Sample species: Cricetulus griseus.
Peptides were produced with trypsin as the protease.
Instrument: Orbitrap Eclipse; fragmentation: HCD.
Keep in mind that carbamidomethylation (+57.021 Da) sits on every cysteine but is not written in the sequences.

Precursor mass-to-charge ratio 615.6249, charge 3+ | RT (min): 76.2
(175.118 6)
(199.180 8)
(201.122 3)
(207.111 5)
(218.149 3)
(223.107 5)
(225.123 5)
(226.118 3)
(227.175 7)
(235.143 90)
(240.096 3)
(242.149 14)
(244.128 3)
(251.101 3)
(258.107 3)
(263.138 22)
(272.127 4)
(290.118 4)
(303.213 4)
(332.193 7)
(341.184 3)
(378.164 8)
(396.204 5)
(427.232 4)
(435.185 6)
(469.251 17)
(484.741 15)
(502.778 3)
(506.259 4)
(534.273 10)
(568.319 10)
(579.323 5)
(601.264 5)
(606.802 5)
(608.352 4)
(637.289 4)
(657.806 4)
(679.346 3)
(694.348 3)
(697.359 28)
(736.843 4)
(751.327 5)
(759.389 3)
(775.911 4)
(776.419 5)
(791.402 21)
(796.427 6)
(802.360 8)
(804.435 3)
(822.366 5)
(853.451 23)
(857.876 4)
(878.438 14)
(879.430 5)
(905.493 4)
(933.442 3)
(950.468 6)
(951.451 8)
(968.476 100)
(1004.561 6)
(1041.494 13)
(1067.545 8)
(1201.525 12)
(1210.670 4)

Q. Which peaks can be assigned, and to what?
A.
- y1 +R, 175.118
- y2 +K, 303.213
- y4 +FE, 579.323
- y5 +D, 694.348
- y6 +P, 791.402
- y6 2+, 396.204
- y7 +S, 878.438
- y8 +Y, 1041.494
- y9 +C, 1201.525
- y9 2+, 601.264
- y10 2+ +L, 657.806
- y12 2+ +GT, 736.843
- y13 2+ +M, 802.360
- b2 +IQ, 242.149
- y14-NH3 2+, 857.876
- b2-NH3, 225.123
- int. MGT, 290.118

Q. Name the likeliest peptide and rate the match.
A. IQMGTLCYSPDFEKR
Est. probability: 0.99
Not ruled out: n/a

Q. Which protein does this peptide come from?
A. Glutathione S-transferase Mu 4 (I79_024324, G3IKC3), residues 631 to 645; the same sequence is also encoded elsewhere (other genes: 2).

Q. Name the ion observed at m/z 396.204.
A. At m/z 396.204: y6 2+, corresponding to the last 6 residues (PDFEKR), charge 2+.

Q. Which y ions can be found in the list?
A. y1, y2, y4, y5, y6, y7, y8, y9, y10, y12 and y13.

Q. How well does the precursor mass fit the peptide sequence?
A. The calculated m/z is 615.6272, so the error is -3.7 ppm.